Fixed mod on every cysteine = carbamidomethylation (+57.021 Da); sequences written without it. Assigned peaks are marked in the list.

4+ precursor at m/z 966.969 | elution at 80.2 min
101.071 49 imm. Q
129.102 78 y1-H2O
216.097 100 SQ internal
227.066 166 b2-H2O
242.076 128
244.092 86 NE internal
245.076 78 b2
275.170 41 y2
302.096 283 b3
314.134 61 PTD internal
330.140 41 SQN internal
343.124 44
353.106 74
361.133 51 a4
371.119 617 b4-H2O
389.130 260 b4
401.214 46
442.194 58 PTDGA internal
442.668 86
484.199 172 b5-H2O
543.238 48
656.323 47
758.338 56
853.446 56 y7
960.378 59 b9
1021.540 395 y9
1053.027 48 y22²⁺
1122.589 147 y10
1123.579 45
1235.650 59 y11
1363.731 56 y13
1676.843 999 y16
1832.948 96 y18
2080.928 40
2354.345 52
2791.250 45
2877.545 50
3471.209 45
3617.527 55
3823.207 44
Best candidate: [Acetyl]-SDGSISQNEIDALLSGMGGSAGVPTDGALTPAHQEALQK
How sure: 0.90
Elemental formula: C161H262N46O62S | Intensity explained: 82% | Protein match: Flagellar motor switch protein FliN (HMPREF9195_01569, A0AA87NQ02) | Protein positions: 2-40 | Precursor neutral mass: 3863.847 Da | Stretches of unproven order: S1-D2, I5-E9, I10-M17, G18-A21, G22-V23, P24-D26, G27-A28, P31-A32, H33-L37, Q38-K39

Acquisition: Digestion of the proteins employed trypsin. MS/MS acquired on Q Exactive.